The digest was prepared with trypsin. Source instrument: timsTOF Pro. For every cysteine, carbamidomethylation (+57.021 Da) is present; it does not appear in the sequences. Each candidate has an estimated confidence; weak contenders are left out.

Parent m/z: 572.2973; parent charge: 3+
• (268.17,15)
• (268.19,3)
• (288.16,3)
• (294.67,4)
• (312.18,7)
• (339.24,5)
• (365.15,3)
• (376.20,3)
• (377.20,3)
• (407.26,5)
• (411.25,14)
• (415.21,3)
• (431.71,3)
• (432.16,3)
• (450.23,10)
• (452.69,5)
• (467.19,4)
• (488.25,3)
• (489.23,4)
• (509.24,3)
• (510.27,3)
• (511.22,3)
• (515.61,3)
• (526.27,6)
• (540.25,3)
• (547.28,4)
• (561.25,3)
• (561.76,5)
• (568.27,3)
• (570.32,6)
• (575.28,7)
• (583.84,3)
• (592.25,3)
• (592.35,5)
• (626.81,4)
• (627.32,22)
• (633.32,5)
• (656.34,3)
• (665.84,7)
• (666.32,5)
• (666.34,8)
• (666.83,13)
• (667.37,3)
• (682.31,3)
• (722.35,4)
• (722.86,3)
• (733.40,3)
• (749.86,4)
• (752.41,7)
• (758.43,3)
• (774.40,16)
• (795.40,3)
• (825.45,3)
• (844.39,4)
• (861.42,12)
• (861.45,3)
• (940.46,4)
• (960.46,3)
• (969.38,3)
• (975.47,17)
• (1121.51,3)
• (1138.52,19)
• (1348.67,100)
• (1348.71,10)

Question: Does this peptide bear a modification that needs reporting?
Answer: No modification to report.

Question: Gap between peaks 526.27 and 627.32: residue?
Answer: The match is threonine (T): gap 101.05, residue mass 101.05.

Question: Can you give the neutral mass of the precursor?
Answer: 1713.870 Da, the result of (m/z minus 1.00728) times 3.

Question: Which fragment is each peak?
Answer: 1348.67 [y11], 627.32 [y5], 1138.52 [y9], 975.47 [y8], 774.40 [y6], 268.17 [b3], 411.25 [y3], 861.42 [y7], 666.34 [y11-H2O++ isotope], 312.18 [y2], 665.84 [y11-H2O++], 526.27 [y4], 666.32 [y11-NH3++], 844.39 [y7-NH3], 722.35 [internal PLYNSF], 561.25 [y9-NH3++], 515.61 [y13+++], 488.25 [internal PLYN], 1121.51 [y9-NH3], 509.24 [y4-NH3]

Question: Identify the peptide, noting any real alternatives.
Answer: VAPVPLYNSFTDVHR
Estimated probability: 0.99